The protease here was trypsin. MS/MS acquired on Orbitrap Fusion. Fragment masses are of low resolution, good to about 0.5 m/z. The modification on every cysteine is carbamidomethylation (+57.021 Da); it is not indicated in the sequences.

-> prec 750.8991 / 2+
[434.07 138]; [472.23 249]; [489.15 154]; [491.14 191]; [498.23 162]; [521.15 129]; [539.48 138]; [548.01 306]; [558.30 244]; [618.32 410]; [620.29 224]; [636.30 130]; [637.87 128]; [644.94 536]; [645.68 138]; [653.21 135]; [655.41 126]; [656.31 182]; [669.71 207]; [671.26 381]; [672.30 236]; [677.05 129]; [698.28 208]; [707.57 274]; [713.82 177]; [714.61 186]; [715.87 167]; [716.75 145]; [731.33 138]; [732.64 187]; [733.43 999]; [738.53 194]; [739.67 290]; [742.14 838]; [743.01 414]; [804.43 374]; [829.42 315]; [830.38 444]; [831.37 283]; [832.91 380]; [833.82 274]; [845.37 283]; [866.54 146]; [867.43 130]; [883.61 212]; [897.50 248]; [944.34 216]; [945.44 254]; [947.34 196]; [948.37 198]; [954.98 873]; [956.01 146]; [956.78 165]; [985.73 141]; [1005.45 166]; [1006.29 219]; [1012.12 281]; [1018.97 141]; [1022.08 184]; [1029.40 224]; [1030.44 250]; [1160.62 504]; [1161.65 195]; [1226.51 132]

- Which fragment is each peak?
  489.15	y4
618.32	y5
731.33	y6
845.37	y7
944.34	y8
1160.62	y10
644.94	y11 2+
656.31	b6
883.61	b8
1226.51	b11
472.23	y4-NH3
742.14	precursor-H2O 2+
1161.65	y10 isotope

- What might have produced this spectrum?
  1) VLQSEVNIEDVQK, very high, 99%

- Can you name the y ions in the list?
  y4, y5, y6, y7, y8, y10 and y11.

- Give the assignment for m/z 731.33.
  That's y6 at m/z 731.33, in other words the last 6 residues (IEDVQK), charge 1+.